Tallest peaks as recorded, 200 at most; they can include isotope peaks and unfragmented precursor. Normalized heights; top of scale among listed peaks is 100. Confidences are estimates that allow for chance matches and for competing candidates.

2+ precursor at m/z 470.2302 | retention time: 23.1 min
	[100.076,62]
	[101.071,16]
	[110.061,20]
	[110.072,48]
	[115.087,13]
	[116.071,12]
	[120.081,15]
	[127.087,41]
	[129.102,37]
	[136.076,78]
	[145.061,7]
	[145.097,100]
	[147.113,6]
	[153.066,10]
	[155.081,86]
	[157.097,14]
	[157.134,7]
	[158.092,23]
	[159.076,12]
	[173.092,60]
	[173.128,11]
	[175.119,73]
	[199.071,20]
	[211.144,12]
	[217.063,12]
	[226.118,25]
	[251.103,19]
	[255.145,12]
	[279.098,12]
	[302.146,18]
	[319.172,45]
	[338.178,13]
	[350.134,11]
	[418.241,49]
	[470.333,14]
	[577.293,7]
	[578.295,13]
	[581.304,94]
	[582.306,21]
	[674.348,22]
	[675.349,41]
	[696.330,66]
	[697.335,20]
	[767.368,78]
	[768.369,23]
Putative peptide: ATADYVSGR, very high, 99%
Mods: none
Chemical formula: C39H62N12O15
Matched intensity: 65%
Bond coverage: 6 of 8
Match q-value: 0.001
Order not shown by the fragments: A1-T2, S7-G8
Peak identities:
m/z 136.076: imm. Y
m/z 145.061: internal SG
m/z 145.097: a2+
m/z 155.081: b2-H2O+
m/z 158.092: y1-NH3+
m/z 173.092: b2+
m/z 175.119: y1+
m/z 226.118: b3-H2O+
m/z 251.103: internal DY-CO
m/z 279.098: internal DY
m/z 302.146: y3-NH3+
m/z 319.172: y3+
m/z 350.134: internal ADY
m/z 418.241: y4+
m/z 581.304: y5+
m/z 582.306: y5+ M+1
m/z 696.330: y6+
m/z 697.335: y6+ M+1
m/z 767.368: y7+
m/z 768.369: y7+ M+1

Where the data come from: Sample species: Synechococcus elongatus PCC 7942 = FACHB-805. Recorded for this sample: strain: PCC 7942; material: isolated thylakoid membranes; genotype: wild type; medium: BG11; treatment: growth light (40 µmol photons m-2 s-1); time: 14 days. The proteins were cleaved with trypsin. The mass spectrometer was Q Exactive.